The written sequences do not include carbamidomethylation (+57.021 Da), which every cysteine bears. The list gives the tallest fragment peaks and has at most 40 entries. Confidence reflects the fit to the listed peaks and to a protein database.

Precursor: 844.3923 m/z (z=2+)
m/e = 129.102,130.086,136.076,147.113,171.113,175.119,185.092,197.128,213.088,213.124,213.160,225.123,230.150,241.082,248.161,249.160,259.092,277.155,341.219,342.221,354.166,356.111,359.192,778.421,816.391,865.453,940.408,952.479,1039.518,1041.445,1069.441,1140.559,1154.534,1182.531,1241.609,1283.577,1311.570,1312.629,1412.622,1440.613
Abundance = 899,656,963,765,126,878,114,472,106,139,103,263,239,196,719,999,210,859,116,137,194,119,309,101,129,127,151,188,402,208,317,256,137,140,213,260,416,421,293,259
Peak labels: y1 +K = 147.113; y2 +T = 248.161; b2 +(pyro)-QL = 225.123; b3 +E = 354.166; b8 = 940.408; b9 +E = 1069.441; b10 +I = 1182.531; b11 +E = 1311.570; b12 +E = 1440.613; y1-H2O = 129.102; y1-NH3 = 130.086; y2-H2O = 230.150; y3-H2O = 359.192; a2 = 197.128; a9 = 1041.445; a10 = 1154.534; a11 = 1283.577; a12 = 1412.622
Hits:
1) (pyro)-QLEEDADREIEETK [99%]
Mods: cyclisation to pyroglutamate on the N-terminus | Monoisotopic mass: 1686.7584 Da | Share of listed intensity explained: 49% | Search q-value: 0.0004 | Protein's organism: Chlamydomonas reinhardtii | Precursor neutral mass: 1686.770 Da
Probably mixed in: YLVATTSSSGQAYIAR (2+, m/z 844.44): y1 = 175.119; b2 = 277.155; y7 = 778.421; y8 = 865.453; y9 = 952.479; y10 = 1039.518; y11 = 1140.559; y12 = 1241.609

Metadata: The sample is from Chlamydomonas reinhardtii. Sample conditions: strain: M32; genotype: wild type; material: isolated cilia. Protein digestion was performed with trypsin. Instrument used: Q Exactive HF. Fragmentation used: HCD.